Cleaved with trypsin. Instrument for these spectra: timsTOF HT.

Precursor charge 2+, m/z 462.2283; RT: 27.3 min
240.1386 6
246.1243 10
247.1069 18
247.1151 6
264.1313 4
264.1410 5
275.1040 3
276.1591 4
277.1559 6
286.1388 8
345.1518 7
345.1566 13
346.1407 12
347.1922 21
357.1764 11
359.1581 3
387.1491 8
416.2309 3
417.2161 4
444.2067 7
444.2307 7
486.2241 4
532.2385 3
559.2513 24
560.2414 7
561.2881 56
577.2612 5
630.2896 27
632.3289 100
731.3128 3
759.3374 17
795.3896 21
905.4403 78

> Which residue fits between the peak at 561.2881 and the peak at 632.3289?
Gap 71.0408: alanine (A), residue mass 71.0371.

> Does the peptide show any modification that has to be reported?
Negative.

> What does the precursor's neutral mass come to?
922.442 Da. Working: subtract the proton mass 1.00728 from the m/z, then multiply by 2.

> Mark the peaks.
a2 264.1313, b2-NH3 275.1040, y2 276.1591, int. AVD 286.1388, b3-H2O 345.1566, b3-NH3 346.1407, y3 347.1922, int. AVDA 357.1764, y4-H2O 444.2067, b4-H2O 444.2307, b5-H2O 559.2513, b5-NH3 560.2414, y5 561.2881, b5 577.2612, b6-H2O 630.2896, y6 632.3289, b7-H2O 759.3374, y7 795.3896

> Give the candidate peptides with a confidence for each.
QYAVDAEK [very high, 99%]

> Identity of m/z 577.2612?
Ion b5 is the peak at m/z 577.2612: the first 5 residues (QYAVD), charge 1+.

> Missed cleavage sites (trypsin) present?
No missed sites.